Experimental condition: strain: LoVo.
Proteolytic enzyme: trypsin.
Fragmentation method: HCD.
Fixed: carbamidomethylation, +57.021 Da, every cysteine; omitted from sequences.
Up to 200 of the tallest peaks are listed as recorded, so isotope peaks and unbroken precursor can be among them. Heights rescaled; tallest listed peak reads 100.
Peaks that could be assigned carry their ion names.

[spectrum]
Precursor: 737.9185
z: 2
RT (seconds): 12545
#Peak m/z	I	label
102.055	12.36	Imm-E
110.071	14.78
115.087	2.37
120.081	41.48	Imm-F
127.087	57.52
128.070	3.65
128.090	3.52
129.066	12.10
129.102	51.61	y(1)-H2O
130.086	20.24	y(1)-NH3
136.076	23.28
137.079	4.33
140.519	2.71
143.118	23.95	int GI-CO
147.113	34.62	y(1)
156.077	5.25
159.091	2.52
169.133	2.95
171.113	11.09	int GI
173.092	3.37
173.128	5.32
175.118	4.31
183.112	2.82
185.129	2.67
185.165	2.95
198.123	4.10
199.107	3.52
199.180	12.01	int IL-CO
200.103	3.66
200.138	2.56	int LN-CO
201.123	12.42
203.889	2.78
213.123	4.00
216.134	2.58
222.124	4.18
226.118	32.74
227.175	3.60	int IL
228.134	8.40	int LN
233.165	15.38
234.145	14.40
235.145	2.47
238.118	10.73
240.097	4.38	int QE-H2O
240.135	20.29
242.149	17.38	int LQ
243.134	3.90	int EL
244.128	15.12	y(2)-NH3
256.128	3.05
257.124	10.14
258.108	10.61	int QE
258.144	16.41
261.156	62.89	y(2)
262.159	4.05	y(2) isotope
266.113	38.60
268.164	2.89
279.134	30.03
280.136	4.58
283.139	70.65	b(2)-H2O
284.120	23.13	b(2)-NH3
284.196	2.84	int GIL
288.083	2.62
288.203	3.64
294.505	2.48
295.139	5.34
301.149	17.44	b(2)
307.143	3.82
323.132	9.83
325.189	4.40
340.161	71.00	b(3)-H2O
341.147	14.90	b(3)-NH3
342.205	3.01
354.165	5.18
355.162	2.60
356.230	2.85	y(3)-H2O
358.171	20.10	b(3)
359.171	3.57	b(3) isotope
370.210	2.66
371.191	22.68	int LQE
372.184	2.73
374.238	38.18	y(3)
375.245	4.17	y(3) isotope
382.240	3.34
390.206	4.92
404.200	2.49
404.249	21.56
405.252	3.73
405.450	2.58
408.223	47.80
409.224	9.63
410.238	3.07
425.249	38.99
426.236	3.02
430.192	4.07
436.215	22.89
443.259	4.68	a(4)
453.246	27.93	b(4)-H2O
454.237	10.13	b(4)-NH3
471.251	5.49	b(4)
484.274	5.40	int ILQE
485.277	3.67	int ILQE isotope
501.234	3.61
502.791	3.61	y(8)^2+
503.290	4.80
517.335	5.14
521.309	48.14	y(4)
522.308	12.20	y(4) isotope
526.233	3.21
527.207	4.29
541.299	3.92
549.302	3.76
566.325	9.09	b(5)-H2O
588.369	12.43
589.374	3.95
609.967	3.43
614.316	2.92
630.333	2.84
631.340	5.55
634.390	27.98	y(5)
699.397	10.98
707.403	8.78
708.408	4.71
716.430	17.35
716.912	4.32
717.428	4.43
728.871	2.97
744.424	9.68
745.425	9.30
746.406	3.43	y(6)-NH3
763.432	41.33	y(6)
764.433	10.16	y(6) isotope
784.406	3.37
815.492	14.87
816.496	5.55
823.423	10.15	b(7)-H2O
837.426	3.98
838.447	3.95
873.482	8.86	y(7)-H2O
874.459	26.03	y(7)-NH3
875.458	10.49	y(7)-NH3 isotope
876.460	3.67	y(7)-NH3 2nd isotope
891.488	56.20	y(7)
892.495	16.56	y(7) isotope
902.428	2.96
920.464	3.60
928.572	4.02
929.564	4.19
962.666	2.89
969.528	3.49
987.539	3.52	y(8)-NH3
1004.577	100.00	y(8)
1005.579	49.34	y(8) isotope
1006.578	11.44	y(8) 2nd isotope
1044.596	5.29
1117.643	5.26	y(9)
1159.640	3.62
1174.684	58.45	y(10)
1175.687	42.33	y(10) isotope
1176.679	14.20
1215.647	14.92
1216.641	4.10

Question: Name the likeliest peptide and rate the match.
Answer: [Carbamyl]-EKGILQELFLNK
Certainty: probable
Not ruled out: none close